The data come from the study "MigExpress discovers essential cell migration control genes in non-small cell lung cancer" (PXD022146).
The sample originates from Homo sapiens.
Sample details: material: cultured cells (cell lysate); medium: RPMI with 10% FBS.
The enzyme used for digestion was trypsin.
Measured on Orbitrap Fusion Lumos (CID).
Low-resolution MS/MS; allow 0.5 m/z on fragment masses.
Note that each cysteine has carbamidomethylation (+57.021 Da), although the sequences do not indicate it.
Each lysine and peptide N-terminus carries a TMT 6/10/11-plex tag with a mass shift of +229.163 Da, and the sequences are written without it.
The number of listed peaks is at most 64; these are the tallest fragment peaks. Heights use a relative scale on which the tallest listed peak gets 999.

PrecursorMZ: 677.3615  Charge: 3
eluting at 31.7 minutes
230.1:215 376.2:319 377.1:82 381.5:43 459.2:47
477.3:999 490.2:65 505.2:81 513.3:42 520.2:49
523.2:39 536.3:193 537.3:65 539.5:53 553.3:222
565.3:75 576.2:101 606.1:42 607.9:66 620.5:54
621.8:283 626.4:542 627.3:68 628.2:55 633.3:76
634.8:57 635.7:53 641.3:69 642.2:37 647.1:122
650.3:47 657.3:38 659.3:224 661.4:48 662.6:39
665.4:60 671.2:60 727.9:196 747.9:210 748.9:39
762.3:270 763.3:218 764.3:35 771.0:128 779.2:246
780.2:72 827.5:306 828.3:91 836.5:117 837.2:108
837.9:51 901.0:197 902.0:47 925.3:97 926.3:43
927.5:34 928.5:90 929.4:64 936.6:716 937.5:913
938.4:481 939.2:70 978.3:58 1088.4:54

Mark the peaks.
376.2 is y1 +K, 536.3 is y2 +C, 665.4 is y3 +E, 762.3 is y4 +P, 925.3 is y5 +Y, 626.4 is y8^2+ +GLR, 771.0 is y10^2+ +CE, 827.5 is y11^2+ +L, 490.2 is b2 +FL, 650.3 is b3 +C, 779.2 is b4 +E, 836.5 is b5 +G, 553.3 is b7^2+ +LR, 634.8 is b8^2+ +Y, 747.9 is b10^2+ +PE, 647.1 is y3-H2O, 537.3 is y2 iso1, 780.2 is b4 iso1, 926.3 is y5 iso1

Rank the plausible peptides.
FLCEGLRYPECK
Confidence: 0.99